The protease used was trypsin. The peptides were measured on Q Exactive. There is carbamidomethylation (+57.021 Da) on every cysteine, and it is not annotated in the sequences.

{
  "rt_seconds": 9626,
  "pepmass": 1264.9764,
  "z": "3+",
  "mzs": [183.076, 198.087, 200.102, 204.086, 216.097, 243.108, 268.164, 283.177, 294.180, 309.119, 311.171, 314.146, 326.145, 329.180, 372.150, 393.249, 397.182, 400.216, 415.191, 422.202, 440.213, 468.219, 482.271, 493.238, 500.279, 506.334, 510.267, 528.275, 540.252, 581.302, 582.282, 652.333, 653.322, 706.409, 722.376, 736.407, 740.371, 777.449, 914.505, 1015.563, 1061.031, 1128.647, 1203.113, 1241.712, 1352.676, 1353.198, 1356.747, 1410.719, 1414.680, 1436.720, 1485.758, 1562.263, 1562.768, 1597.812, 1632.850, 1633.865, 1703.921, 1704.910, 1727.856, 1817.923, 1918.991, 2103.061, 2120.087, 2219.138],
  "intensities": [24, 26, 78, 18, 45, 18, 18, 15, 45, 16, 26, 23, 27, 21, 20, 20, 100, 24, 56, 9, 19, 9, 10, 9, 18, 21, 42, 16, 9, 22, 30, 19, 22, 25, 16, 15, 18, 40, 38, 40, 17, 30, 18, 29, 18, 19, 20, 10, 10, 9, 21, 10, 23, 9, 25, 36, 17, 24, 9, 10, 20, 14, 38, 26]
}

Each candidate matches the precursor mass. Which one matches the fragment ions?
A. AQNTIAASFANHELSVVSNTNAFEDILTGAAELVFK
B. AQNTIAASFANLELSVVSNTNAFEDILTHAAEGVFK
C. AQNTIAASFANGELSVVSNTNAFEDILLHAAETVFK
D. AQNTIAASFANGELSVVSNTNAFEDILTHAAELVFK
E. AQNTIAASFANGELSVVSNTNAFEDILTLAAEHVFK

Answer: D, AQNTIAASFANGELSVVSNTNAFEDILTHAAELVFK. Looking at matched b and y ions, we get 12 for A, 9 for B, 20 for C, 24 for D and 21 for E.

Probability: 0.99
Fragment annotation:
ion	m/z
y2	294.180
y3	393.249
y4	506.334
y6	706.409
y7	777.449
y8	914.505
y9	1015.563
y10	1128.647
y11	1241.712
y12	1356.747
y14	1632.850
y15	1703.921
y16	1817.923
y17	1918.991
y19	2120.087
y20	2219.138
y22++	1203.113
y25++	1352.676
y29++	1562.263
y30++	1597.812
b2	200.102
b3	314.146
b4	415.191
b5	528.275
y19-NH3	2103.061
y27-NH3++	1436.720
b2-NH3	183.076
b4-H2O	397.182
b5-H2O	510.267
b6-H2O	581.302
b6-NH3	582.282
b7-H2O	652.333
b7-NH3	653.322
b8-NH3	740.371
a5	500.279
NT-H2O internal	198.087
NT internal	216.097
QN internal	243.108
NTI-H2O internal	311.171
NTI internal	329.180
ANGE internal	372.150
NTIA internal	400.216
y29++ isotope	1562.768
y14 isotope	1633.865
y15 isotope	1704.910